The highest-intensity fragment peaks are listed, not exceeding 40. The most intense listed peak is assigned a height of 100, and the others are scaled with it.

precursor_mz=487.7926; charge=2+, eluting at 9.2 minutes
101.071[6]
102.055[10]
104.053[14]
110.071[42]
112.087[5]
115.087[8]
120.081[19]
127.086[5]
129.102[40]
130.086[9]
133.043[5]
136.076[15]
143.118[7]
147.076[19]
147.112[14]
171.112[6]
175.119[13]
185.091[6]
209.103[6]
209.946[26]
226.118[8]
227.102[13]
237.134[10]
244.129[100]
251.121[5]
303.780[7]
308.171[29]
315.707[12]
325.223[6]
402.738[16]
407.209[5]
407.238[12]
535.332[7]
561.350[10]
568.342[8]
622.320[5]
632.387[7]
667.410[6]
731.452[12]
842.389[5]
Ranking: {"VAHVKPVPQ": "very high"}
PTMs: none
Elemental formula: C45H75N13O11
Bond coverage: 7 of 8
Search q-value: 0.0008
Peptide ends: one end was not made by the enzyme
Order not shown by the fragments: V1-A2
Peak annotations: y1 147.076 | y2 244.129 | y5 568.342 | y6 667.410 | y7^2+ 402.738 | b2 171.112 | b3 308.171 | b4 407.238 | b5 535.332 | b6 632.387 | b7 731.452 | y2-H2O 226.118 | y2-NH3 227.102 | a2 143.118 | int(AH) 209.103 | int(HV) 237.134 | int(VKP) 325.223 | imm Q 101.071 | imm H 110.071

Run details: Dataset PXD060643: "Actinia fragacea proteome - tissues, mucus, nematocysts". This sample is of Actinia fragacea origin. The sample: extract: SDT buffer protein extract, trypsin digest. The protease used was trypsin. Mass spectrometer: Q Exactive HF. Fragmentation method: HCD.